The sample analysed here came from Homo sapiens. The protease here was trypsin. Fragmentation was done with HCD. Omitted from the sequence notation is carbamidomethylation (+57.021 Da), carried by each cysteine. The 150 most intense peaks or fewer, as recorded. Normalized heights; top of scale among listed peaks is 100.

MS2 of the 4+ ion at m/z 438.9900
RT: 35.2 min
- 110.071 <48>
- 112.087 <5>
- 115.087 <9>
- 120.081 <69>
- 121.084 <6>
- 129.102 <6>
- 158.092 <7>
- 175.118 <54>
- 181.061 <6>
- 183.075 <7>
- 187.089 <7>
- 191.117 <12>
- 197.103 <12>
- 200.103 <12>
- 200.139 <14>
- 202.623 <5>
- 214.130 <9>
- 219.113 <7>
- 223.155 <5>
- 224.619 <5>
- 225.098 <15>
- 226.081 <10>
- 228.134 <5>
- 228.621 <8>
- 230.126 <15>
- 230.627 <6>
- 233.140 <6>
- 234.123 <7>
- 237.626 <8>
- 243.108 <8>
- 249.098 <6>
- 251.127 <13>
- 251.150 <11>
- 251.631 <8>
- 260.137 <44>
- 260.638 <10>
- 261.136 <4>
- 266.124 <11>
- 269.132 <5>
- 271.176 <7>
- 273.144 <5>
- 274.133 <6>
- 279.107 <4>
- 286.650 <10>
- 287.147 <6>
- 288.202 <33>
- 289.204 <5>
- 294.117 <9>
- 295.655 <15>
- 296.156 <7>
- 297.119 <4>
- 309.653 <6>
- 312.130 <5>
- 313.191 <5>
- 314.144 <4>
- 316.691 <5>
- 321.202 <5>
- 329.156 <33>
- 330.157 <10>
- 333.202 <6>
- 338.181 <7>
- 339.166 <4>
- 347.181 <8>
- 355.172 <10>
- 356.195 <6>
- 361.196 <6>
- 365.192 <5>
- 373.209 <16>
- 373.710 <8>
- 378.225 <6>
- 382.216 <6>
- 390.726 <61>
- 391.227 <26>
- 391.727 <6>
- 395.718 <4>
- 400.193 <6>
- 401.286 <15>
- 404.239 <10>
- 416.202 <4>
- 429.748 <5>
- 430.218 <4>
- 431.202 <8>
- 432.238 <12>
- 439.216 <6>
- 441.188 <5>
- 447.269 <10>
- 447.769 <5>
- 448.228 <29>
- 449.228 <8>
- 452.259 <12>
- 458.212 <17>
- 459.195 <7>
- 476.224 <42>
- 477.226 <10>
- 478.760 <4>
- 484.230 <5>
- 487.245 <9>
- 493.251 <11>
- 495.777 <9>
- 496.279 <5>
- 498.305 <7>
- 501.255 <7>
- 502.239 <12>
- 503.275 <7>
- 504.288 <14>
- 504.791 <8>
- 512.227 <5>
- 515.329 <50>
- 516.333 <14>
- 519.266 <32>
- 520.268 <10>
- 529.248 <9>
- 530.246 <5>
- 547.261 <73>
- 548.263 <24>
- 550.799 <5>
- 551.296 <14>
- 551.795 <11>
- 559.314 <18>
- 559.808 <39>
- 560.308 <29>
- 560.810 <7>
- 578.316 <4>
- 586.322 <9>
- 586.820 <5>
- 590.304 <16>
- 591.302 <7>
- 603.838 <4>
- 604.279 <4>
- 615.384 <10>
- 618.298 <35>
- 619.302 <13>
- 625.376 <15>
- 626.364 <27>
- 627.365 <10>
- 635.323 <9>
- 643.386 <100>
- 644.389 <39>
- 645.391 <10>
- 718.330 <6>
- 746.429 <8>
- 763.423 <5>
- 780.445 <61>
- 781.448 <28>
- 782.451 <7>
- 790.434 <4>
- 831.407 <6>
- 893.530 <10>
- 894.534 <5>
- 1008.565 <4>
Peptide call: [+42.0106]-ASKFAAQNLHQNLIR (prob. 0.99)
Modifications: acetylation on the N-terminus; Precursor mass error: -7.0 ppm; Share of listed intensity explained: 49%; Organism: Homo sapiens; Measured neutral mass: 1751.931 Da; Stretches of unproven order: A1-A5, A6-Q7
Interpreted peaks:
  175.118 y1
  288.202 y2
  401.286 y3
  515.329 y4
  643.386 y5
  780.445 y6
  390.726 y6(2+)
  893.530 y7
  447.269 y7(2+)
  504.288 y8(2+)
  603.838 y10(2+)
  158.092 y1-NH3
  271.176 y2-NH3
  498.305 y4-NH3
  626.364 y5-NH3
  763.423 y6-NH3
  382.216 y6-NH3(2+)
  495.777 y8-NH3(2+)
  559.808 y9-NH3(2+)
  183.075 b2-H2O
  191.117 internal FA-CO
  200.103 internal AQ
  200.139 internal NL-CO
  219.113 internal FA
  223.155 internal LH-CO
  228.134 internal NL
  243.108 internal QN
  251.150 internal LH
  266.124 internal HQ
  314.144 internal AQN
  356.195 internal QNL
  365.192 internal NLH
  493.251 internal QNLH
  110.071 Imm-H
  112.087 Imm-R-NH3
  120.081 Imm-F
  121.084 Imm-F isotope
  289.204 y2 isotope
  391.227 y6(2+) isotope
  391.727 y6(2+) 2nd isotope
  447.769 y7(2+) isotope
  496.279 y8-NH3(2+) isotope
  504.791 y8(2+) isotope
  516.333 y4 isotope
  560.308 y9-NH3(2+) isotope
  560.810 y9-NH3(2+) 2nd isotope
  627.365 y5-NH3 isotope
  644.389 y5 isotope
  645.391 y5 2nd isotope
  781.448 y6 isotope
  782.451 y6 2nd isotope
  894.534 y7 isotope